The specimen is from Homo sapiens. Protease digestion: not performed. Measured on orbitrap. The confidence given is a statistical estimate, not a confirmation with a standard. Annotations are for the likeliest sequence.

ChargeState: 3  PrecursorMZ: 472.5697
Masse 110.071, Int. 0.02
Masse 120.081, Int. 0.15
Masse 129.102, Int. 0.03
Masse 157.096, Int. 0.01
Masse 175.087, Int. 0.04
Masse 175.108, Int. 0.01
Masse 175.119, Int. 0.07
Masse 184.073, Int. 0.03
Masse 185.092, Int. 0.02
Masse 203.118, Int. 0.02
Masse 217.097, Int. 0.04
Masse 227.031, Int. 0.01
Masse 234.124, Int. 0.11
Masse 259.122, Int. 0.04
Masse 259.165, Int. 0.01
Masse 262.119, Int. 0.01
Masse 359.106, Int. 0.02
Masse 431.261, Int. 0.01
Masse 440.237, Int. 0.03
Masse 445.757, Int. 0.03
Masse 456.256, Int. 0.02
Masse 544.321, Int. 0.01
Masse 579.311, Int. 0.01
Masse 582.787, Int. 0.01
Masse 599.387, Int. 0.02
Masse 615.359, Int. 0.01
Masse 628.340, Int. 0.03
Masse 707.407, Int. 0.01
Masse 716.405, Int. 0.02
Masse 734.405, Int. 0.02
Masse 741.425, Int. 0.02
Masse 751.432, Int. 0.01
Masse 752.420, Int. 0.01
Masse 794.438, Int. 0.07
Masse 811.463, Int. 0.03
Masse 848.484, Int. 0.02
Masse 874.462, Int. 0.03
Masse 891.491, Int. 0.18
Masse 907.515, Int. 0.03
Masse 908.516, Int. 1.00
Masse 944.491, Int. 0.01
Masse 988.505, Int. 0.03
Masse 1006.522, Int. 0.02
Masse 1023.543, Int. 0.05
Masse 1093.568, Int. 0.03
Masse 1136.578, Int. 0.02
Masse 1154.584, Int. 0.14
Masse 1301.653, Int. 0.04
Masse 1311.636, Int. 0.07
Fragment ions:
175.119,y1
440.237,y3
811.463,y6
908.516,y7
1023.543,y8
1154.584,y9
1301.653,y10
262.119,b2
579.311,y4-NH3
707.407,y5-NH3
794.438,y6-NH3
891.491,y7-NH3
445.757,y7-H2O²⁺
1006.522,y8-NH3
1136.578,y9-H2O
234.124,a2
157.096,internal PS-CO
185.092,internal PS
734.405,internal PSKRHQ
110.071,imm(H)
120.081,imm(F)
Sequence: NFMDPSKRHQR, probability 99%
Modified residues: none
Elemental formula: C59H94N22O17S
Mass error: -1.1 ppm
Bonds covered: 7 of 10
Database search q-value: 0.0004
Observed mass: 1414.687 Da
Stretches of unproven order: S6-R8, H9-Q10